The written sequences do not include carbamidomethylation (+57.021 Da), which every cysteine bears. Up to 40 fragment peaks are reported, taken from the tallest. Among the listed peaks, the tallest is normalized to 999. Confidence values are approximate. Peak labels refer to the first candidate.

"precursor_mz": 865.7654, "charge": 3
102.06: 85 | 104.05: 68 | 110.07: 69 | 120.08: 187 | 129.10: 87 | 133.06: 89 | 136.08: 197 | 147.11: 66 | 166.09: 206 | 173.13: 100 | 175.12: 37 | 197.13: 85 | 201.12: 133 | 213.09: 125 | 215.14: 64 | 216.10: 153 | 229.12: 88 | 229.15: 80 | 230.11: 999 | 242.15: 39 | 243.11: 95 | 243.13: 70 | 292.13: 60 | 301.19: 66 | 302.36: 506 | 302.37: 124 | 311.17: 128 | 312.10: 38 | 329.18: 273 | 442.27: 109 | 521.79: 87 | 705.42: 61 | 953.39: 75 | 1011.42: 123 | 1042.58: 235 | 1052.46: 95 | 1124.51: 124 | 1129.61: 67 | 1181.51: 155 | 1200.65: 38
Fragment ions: 147.11: y1 +K, 1042.58: y10, 521.79: y10++, 1129.61: y11 +S, 1200.65: y12 +A, 953.39: b9, 1052.46: b10 +V, 1181.51: b11 +E, 129.10: y1-H2O, 201.12: y2-NH3, 102.06: immonium E, 110.07: immonium H
Candidate sequences:
1) DSGEHAQVEVELTASPELEVIGSAK [low]
2) DSGEHAQVEVELTASPEIEVIGSAK [low]
I/L variants: identical fragment masses.

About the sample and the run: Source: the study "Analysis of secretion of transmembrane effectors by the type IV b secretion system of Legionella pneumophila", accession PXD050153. Biological source: Legionella pneumophila. Sucrose gradient membrane fractionation into 12 fractions, optional 8 M urea extraction, SDS-PAGE, in-gel trypsin/chymotrypsin digestion; Easy-nLC 1200 reversed phase 57 or 87 min gradient, Q Exactive HF data-dependent HCD. The protein sample was treated with trypsin for digestion. Fragmentation by HCD.